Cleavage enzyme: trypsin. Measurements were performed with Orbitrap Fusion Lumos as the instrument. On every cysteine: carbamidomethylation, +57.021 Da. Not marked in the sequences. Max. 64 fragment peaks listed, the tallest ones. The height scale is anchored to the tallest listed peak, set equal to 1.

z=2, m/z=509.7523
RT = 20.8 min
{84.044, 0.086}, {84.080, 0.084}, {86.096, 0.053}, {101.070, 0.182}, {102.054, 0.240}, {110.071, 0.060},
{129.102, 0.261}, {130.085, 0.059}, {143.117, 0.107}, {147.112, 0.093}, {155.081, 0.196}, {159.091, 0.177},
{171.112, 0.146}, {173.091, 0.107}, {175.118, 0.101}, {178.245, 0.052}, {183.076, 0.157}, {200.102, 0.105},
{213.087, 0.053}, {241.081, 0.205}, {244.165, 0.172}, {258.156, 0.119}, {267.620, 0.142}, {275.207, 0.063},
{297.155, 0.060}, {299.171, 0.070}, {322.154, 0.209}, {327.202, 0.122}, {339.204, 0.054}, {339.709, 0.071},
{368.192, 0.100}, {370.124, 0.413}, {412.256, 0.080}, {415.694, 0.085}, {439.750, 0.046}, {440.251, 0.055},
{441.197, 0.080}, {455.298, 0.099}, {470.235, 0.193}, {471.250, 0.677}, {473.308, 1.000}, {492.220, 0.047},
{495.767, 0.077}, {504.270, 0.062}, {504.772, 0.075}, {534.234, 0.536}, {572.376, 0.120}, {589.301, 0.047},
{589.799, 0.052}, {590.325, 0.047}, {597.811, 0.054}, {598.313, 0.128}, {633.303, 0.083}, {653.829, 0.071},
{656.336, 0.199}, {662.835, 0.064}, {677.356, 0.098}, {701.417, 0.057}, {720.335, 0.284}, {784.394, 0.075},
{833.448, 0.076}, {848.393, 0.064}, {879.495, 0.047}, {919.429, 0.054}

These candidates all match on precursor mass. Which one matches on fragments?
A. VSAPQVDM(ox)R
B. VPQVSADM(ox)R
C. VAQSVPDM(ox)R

VAQSVPDM(ox)R, option C. The number of matched b and y ions is 3 for A, 3 for B and 10 for C.

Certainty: 99%
Matched peaks:
84.044  Q-NH3 immonium
101.070  Q immonium
143.117  a2
171.112  b2
175.118  y1
258.156  y2-CH4SO
267.620  y4²⁺
299.171  b3
322.154  y2
368.192  b4-H2O
415.694  y7-H2O²⁺
470.235  y4-CH4SO
534.234  y4
633.303  y5
656.336  y6-CH4SO
720.335  y6
784.394  y7-CH4SO
848.393  y7
919.429  y8